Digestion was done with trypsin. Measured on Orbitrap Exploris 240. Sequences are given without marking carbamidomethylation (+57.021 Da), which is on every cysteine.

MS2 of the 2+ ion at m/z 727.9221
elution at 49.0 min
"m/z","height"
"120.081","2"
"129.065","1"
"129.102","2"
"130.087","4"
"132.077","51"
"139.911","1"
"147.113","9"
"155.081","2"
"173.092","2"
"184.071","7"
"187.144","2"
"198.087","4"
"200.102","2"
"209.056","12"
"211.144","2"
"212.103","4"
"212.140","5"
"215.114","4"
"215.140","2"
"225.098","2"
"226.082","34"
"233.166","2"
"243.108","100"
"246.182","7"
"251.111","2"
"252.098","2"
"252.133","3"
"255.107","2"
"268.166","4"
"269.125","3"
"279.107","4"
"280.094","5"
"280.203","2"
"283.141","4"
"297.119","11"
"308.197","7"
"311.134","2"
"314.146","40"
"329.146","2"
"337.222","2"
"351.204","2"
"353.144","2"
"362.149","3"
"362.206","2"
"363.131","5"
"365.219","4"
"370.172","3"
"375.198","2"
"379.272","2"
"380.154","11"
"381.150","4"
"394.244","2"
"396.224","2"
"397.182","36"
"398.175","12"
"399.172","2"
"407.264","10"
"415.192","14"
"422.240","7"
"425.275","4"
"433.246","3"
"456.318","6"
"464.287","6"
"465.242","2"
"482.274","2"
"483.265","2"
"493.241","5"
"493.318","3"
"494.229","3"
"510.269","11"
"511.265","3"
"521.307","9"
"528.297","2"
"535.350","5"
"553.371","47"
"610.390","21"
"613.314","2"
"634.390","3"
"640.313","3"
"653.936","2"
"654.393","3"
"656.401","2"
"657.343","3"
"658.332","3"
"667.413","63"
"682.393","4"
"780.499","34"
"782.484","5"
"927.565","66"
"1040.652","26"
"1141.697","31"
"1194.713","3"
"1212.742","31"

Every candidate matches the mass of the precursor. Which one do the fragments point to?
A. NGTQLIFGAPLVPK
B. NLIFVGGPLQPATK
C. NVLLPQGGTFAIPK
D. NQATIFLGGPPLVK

D, i.e. NQATIFLGGPPLVK. Count the b and y ions that match: 3 for A, 1 for B, 1 for C and 15 for D.

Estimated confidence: 99%
Peaks accounted for:
  243.11 b2
  927.57 y9
  667.41 y7
  553.37 y5
  314.15 b3
  397.18 b4-H2O
  780.50 y8
  226.08 b2-NH3
  1141.70 y11
  1212.74 y12
  1040.65 y10
  610.39 y6
  415.19 b4
  510.27 b5-H2O
  297.12 b3-NH3
  407.26 int. PPLV
  147.11 y1
  308.20 int. PPL
  246.18 y2
  456.32 y4
  464.29 y9++
  215.11 a2
  365.22 int. GPPL
  130.09 y1-NH3
  212.10 int. GGP
  1194.71 y12-H2O
  433.25 int. ATIF
  252.13 int. GPP
  173.09 int. AT
  120.08 F immonium
  200.10 int. QA
  225.10 b2-H2O
  362.21 int. TIF
  211.14 int. PL
  155.08 int. GP
  129.10 y1-H2O
  187.14 int. TI-CO
  215.14 int. TI